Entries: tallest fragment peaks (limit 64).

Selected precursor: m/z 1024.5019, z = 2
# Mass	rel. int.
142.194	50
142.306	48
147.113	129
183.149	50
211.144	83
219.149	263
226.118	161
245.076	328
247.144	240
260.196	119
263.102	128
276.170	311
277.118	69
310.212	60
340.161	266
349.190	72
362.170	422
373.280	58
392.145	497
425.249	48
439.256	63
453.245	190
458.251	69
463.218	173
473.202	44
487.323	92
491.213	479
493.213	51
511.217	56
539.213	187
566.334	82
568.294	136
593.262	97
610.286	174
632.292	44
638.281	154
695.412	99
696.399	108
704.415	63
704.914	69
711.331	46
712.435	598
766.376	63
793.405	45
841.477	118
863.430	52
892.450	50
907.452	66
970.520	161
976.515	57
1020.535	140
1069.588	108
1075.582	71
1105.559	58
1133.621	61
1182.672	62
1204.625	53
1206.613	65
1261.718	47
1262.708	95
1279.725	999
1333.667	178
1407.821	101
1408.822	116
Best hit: TLGPSQEETGGVFLC(pam)PWR [fairly high]
PTMs: propionamide on C15
Intensity explained: 3%
Bond coverage: 5 of 17
Protein: Integrin alpha-IIb (ITGA2B, P08514)
Species: Homo sapiens
Observed mass: 2046.989 Da
Peak labels:
ion	m/z
y3	458.25
y10	1206.61
y9	1105.56
y6	892.45
y4	632.29
Probable co-eluting peptide: VFDEFKPLVEEPQNLIK/2 at m/z 1023.05, with y1 147.11, b2 247.14, y2 260.20, b3 362.17, y3 373.28, y4 487.32, b4 491.21, b5 638.28, y6 712.44, b6 766.38, y7 841.48, b7 863.43, y8 970.52, b8 976.52, y9 1069.59, b9 1075.58, y10 1182.67, b10 1204.63, y11 1279.73, b11 1333.67, y12 1407.82

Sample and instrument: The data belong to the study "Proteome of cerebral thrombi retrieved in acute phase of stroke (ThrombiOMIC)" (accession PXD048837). The biological material was derived from Homo sapiens. The sample: material: cerebral thrombus; clinical group: acute ischemic stroke with large vessel occlusion; treatment: mechanical thrombectomy; extract: gel portion 130-40 kDa, in-gel tryptic digest. Proteolysis: trypsin. Fragmentation: HCD; instrument: Q Exactive.